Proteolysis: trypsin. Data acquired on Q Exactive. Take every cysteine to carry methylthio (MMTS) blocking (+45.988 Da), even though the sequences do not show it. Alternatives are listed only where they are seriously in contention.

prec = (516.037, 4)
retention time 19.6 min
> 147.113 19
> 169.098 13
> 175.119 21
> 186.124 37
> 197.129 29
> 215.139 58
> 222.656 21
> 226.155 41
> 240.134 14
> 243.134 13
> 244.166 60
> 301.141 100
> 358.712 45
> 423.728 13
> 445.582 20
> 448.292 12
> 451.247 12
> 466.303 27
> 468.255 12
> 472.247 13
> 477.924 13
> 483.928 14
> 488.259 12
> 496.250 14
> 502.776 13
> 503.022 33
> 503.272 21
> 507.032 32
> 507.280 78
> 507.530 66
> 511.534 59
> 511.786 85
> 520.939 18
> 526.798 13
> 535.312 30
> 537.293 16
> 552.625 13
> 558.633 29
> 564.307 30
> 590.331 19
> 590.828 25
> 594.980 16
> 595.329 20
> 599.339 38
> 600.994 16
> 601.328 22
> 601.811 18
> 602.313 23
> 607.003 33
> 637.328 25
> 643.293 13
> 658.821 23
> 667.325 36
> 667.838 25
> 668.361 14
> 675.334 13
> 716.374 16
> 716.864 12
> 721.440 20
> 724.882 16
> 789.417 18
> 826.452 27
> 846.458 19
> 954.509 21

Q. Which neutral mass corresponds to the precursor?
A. It comes to 2060.119 Da, via (m/z − 1.00728) × 4.

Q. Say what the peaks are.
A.
y1 +K	147.11
y2 +P	244.17
y9++	535.31
y10++ +Q	599.34
y11+++ +H	445.58
y13++ +EN	789.42
y14+++ +L	564.31
y15+++ +K	607.00
b2 +EL	243.13
y2-H2O	226.16
y9-NH3++	526.80
y10-H2O++	590.33
y10-NH3++	590.83
y12-NH3++	716.37
b4-H2O	466.30
b7-H2O++	423.73
a2	215.14
p-H2O++++	511.53
p-H2O++++ isotope	511.79

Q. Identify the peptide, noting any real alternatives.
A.
1) ELKLENHQENLRGQKPK | 0.99

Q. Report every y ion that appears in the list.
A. y1, y2, y9, y10, y11, y13, y14 and y15.